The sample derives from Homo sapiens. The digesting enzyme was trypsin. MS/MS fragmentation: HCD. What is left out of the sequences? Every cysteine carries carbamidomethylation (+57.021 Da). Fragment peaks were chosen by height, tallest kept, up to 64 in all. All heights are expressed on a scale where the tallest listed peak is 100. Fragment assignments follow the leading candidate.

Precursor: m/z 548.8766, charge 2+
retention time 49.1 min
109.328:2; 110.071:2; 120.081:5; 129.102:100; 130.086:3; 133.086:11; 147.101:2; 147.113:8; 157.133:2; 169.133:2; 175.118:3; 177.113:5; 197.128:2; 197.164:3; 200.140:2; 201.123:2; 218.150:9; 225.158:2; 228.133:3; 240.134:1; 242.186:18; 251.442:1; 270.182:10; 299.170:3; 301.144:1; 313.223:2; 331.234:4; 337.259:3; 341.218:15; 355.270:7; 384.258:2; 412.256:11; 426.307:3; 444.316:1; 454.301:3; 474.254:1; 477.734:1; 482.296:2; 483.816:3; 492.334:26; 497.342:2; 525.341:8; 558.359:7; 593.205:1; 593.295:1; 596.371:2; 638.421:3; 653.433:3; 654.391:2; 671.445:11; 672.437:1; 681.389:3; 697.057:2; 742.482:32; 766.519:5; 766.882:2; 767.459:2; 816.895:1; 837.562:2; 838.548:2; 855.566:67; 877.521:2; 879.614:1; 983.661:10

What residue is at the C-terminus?
The residue is lysine (K).

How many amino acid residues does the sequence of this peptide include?
Length: 10 residues.

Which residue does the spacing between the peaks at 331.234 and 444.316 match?
The spacing of 113.082 matches leucine or isoleucine (L/I), whose residue mass is 113.084.

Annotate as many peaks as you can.
147.113 [y1], 218.150 [y2], 331.234 [y3], 444.316 [y4], 558.359 [y5], 671.445 [y6], 742.482 [y7], 855.566 [y8], 983.661 [y9], 492.334 [y9^2], 242.186 [b2], 355.270 [b3], 426.307 [b4], 653.433 [b6], 766.519 [b7], 129.102 [y1-H2O], 130.086 [y1-NH3], 200.140 [y2-H2O], 201.123 [y2-NH3], 313.223 [y3-H2O], 838.548 [y8-NH3], 483.816 [y9-NH3^2], 225.158 [b2-NH3], 337.259 [b3-H2O], 228.133 [int(IN)], 299.170 [int(AIN)], 341.218 [int(INL)], 412.256 [int(LAIN)], 454.301 [int(INLL)]

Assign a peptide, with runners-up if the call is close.
1. IKLAINLLAK - secure, 99%

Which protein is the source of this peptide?
Epidermal growth factor receptor kinase substrate 8-like protein 2 (EPS8L2, Q9H6S3), residues 321 to 330.

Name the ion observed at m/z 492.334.
The peak at m/z 492.334 is assigned to y9^2, which represents the last 9 residues (KLAINLLAK), charge 2+.